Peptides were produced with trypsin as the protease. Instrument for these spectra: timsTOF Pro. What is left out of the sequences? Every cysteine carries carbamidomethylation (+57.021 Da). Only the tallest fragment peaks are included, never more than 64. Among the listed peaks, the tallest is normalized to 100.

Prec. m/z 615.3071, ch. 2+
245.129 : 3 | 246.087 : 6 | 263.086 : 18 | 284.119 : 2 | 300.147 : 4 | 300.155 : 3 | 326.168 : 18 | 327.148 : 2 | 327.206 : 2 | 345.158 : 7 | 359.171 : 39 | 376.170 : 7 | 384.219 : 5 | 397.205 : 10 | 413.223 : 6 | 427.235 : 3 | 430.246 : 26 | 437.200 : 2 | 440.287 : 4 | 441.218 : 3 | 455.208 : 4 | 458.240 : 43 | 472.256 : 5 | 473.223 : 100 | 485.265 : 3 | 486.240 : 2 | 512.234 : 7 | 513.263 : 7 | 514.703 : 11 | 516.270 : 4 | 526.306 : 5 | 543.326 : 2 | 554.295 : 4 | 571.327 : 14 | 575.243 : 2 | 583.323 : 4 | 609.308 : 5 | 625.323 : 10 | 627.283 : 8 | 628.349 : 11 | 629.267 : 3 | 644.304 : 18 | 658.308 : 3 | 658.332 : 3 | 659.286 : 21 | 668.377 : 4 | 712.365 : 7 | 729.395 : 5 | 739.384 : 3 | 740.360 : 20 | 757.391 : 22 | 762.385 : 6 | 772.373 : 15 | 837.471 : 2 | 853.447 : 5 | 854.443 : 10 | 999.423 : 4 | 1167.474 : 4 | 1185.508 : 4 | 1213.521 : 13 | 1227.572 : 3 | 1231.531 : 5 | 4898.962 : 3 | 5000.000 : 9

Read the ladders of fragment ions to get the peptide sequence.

The neutral mass calculated from the precursor m/z 615.3071 and charge 2+ is 1228.600 Da.

Starting from water plus a proton (19.018), the y series reads from the C-terminus:
y2 263.086: +244.068 = a mass that would fit D + E
y3 376.170: +113.084 = L/I
y4 473.223: +97.053 = P
y ion 659.286: +186.063 = a mass that would fit W, or A + D, or E + G
y ion 772.373: +113.087 = L/I
Gap between the last y ion and the whole peptide (MH+): 457.23 = an open gap

b series, read from the N-terminus, beginning at a proton (1.007):
b2 245.129: +244.122 = a mass that would fit F + P, or L/I + M
b3 359.171: +114.042 = N
b4 458.240: +99.069 = V
b5 571.327: +113.087 = L/I
b6 628.349: +57.022 = G
b7 757.391: +129.042 = E
b8 854.443: +97.052 = P
Last b ion to whole peptide (MH+, less water): 357.15 = an open gap

Together the steps give <gap 244.122>NVLGEPL<gap 244.068>, with each open stretch written as its mass. L stands for leucine or isoleucine, which have the same mass.

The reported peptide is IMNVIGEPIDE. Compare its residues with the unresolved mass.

244.122 Da is IM, whose residues add up to 244.125.
244.068 Da is DE, whose residues add up to 244.070.
Calculated mass 1228.601 Da; observed 1228.600 Da.

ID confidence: very strong, 99%
Assigned peaks: {"y2": 263.086, "y3": 376.170, "y4": 473.223, "y6": 659.286, "y7": 772.373, "b2": 245.129, "b3": 359.171, "b4": 458.240, "b5": 571.327, "b6": 628.349, "b7": 757.391, "b8": 854.443, "y4-18": 455.208, "b4-17": 441.218, "b5-17": 554.295, "b7-18": 739.384, "b7-17": 740.360, "a4": 430.246, "a7": 729.395, "int. IGE": 300.155, "int. PID": 326.168, "int. MNV": 345.158, "int. IGEP": 397.205}